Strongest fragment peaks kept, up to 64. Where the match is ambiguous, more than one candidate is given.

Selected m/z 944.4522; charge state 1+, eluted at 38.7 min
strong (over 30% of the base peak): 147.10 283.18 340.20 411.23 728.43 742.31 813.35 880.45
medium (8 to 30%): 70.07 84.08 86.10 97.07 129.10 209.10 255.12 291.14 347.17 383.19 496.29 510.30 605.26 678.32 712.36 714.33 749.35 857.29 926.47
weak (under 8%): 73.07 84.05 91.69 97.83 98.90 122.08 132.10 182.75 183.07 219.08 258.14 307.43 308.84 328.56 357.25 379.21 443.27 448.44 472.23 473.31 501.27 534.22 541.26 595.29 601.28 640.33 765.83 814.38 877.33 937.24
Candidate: SEM[Oxidation]AVAHAL, 98%
Mass error: +1.7 ppm
Taxon: Homo sapiens
Measured neutral mass: 943.445 Da
Order not shown by the fragments: S1-A4
Fragment matches:
m/z 84.05: imm E-H2O
m/z 86.10: imm L/I
m/z 132.10: y1+
m/z 340.20: y3+
m/z 379.21: AVAH internal
m/z 411.23: y4+
m/z 510.30: y5+
m/z 534.22: b5+
m/z 541.26: b6-CH4SO+
m/z 605.26: b6+
m/z 678.32: b7-CH4SO+
m/z 714.33: a7+
m/z 742.31: b7+
m/z 749.35: b8-CH4SO+
m/z 813.35: b8+
m/z 880.45: parent-CH4SO+

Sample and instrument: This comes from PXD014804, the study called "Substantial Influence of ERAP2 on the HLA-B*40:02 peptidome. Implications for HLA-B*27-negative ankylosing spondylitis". The origin of the sample is Homo sapiens. Recorded for this sample: strain: HMy2.C1R transfected with HLA-B*40:02; material: B lymphoblastoid cells; extract: HLA class I-bound peptides (W6/32 immunoaffinity, acid elution). Measurement was carried out with no protease digestion. How were the spectra acquired? On Q Exactive, using HCD.